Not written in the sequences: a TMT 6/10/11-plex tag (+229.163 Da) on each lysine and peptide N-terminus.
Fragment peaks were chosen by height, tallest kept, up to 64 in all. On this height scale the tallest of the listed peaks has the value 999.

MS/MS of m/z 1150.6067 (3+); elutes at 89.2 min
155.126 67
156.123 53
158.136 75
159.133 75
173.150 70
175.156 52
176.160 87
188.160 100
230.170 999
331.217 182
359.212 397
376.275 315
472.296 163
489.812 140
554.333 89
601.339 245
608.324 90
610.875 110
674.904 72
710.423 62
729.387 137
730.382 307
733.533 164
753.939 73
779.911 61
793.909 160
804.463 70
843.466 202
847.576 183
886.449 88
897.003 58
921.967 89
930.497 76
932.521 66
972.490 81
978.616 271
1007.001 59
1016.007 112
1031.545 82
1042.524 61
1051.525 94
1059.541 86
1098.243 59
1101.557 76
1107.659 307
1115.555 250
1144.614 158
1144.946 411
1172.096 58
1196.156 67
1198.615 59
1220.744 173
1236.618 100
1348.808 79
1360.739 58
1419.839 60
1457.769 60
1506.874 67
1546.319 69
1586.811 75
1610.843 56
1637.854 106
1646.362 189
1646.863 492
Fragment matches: y1 +K = 376.275, y2 +K = 733.533, y3 +N = 847.576, y4 +M = 978.616, y4++ = 489.812, y5 +E = 1107.659, y5++ = 554.333, y6 +I = 1220.744, y6++ = 610.875, y7 +Q = 1348.808, y7++ = 674.904, y8 +A = 1419.839, y8++ = 710.423, y9 +S = 1506.874, y9++ = 753.939, y10++ +T = 804.463, y13++ +GGA = 897.003, y14++ +A = 932.521, y18++ = 1196.156, y21++ +ISE = 1360.739, y24++ +LEE = 1546.319, b1 +E = 359.212, b2 +L = 472.296, b3 +E = 601.339, b4 +E = 730.382, b5 +I = 843.466, b6 +S = 930.497, b7 +E = 1059.541, b8++ +R = 608.324, b10 +LE = 1457.769, b10++ = 729.387, b11 +E = 1586.811, b11++ = 793.909, b14++ +AGG = 886.449, b15++ +A = 921.967, b16++ +T = 972.490, b17++ +S = 1016.007, b18++ +A = 1051.525, b19++ +Q = 1115.555, b20++ +I = 1172.096, b21++ +E = 1236.618, b8-NH3 = 1198.615, b17-H2O++ = 1007.001, b18-H2O++ = 1042.524, a1 = 331.217, a7 = 1031.545, prec-H2O+++ = 1144.614, prec-NH3+++ = 1144.946, whole tag = 230.170
Best candidate: ELEEISERLEEAGGATSAQIEMNKK
Conf.: 99%
PTMs: only the fixed ones; Molecular formula: C138[13C]12H252N35[15N]3O51S; Mass error: -10.0 ppm; Explained intensity: 82%; Backbone bonds with an ion: 22 of 24; Observed mass: 3448.798 Da; Order not shown by the fragments: L9-E10

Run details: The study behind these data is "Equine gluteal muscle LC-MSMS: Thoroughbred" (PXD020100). Species: Equus caballus. The sample: strain: Thoroughbred; material: gluteus medius muscle; mixed groups: 5 RER-susceptible and 5 control horses in one TMT11 multiplex. Proteins were proteolysed with trypsin. The peptides were measured on Q Exactive HF.